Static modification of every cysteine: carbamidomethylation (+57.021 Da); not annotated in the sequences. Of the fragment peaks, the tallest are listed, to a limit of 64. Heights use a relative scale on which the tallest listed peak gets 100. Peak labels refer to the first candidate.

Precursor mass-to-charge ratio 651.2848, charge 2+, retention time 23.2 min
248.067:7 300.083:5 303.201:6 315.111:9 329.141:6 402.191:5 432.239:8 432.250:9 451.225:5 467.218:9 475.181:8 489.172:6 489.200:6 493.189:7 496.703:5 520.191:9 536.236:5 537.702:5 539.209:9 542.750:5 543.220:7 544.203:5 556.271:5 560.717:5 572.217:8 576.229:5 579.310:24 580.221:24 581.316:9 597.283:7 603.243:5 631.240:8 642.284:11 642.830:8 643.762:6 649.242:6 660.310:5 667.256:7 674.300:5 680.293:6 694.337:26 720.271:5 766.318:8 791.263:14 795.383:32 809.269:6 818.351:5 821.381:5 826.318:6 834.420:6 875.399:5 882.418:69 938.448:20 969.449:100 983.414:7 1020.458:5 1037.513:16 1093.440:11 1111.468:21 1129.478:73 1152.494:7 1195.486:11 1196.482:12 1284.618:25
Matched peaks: y3 at 303.201 | y5 at 579.310 | y6 at 694.337 | y7 at 795.383 | y8 at 882.418 | y9 at 969.449 | y10 at 1129.478 | y10-H2O at 1111.468 | b3-H2O at 315.111 | b5-H2O at 489.172 | prec-H2O++ at 642.284 | int(CS) at 248.067 | int(TDFE) at 493.189
Proposed sequence: ATCSSTDFEVGK
Match probability: 0.99
Backbone bonds with an ion: 7 of 11 | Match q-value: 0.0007

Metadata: The protease here was trypsin. Instrument: timsTOF Pro.